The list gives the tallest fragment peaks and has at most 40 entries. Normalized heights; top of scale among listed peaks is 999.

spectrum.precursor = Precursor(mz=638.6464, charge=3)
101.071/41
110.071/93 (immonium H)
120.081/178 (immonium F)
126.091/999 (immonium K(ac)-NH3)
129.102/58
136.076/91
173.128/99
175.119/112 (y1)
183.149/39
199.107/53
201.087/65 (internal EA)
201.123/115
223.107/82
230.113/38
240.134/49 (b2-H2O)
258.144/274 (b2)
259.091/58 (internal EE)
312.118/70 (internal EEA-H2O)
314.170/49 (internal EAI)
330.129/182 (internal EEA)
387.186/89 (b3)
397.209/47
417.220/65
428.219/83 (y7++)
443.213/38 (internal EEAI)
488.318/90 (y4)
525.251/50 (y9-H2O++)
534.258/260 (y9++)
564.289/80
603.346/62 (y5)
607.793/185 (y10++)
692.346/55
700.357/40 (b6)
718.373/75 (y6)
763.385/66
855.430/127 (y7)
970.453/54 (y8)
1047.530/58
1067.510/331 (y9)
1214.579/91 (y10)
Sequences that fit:
1. SK[Acetyl]EEAIFPDHDDTLVR 99%
Modified residues: acetylation on K2
Monoisotopic mass: 1912.9167 Da
Precursor error: +0.4 ppm
Cleavages seen: 10 of 15
Protein match: Transcriptional regulator (SCO6474, Q9ZBK0)
Position in protein: 74-89
Observed mass: 1912.917 Da
Order taken from the database: S1-K2, E4-I6, T13-V15

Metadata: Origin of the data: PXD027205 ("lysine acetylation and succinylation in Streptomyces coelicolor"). This sample is of Streptomyces coelicolor origin. The sample: strain: M145; material: mycelium cells; medium: TSB with 50 mM glucose; time: log phase, 2 days. Proteolysis was carried out with trypsin. Note that the data were acquired on Q Exactive HF-X with HCD fragmentation.